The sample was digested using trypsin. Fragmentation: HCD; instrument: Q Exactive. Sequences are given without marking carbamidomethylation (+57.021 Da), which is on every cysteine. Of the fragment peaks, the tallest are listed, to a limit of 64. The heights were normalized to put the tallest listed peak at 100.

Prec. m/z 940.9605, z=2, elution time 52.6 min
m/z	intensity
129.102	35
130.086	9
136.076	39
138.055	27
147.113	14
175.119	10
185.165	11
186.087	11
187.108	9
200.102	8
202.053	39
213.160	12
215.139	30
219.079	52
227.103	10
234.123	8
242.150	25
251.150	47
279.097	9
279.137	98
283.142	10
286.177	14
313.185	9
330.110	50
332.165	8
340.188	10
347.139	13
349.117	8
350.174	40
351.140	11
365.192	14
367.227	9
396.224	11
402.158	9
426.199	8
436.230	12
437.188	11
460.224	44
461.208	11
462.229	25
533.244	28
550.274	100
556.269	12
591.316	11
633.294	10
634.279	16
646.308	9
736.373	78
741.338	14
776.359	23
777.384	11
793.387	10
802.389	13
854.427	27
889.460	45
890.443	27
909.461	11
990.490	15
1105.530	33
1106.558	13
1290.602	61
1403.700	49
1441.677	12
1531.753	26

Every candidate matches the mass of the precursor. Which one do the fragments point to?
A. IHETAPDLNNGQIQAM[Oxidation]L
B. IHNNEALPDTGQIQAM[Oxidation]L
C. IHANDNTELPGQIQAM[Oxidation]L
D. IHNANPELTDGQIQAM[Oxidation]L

IHNANPELTDGQIQAM[Oxidation]L, labeled D. Ion matches (b and y): 9 for A, 10 for B, 9 for C and 14 for D.

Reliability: 0.99
Annotation: internal NA (186.087) | internal QA (200.102) | y2-CH4SO (215.139) | internal AM[Oxidation] (219.079) | internal PE (227.103) | internal QI (242.150) | b2 (251.150) | y2 (279.137) | internal ANP (283.142) | y3-CH4SO (286.177) | internal IQA (313.185) | y3-H2O (332.165) | internal PEL (340.188) | internal QAM[Oxidation] (347.139) | y3 (350.174) | b3 (365.192) | internal TDGQ (402.158) | b4 (436.230) | internal HNAN (437.188) | y4-H2O (460.224) | y4-NH3 (461.208) | b5-NH3 (533.244) | b5 (550.274) | y5 (591.316) | b7 (776.359) | b15-NH3(2+) (793.387) | b8 (889.460) | b9 (990.490) | b10 (1105.530) | b12 (1290.602) | b13 (1403.700) | b14 (1531.753)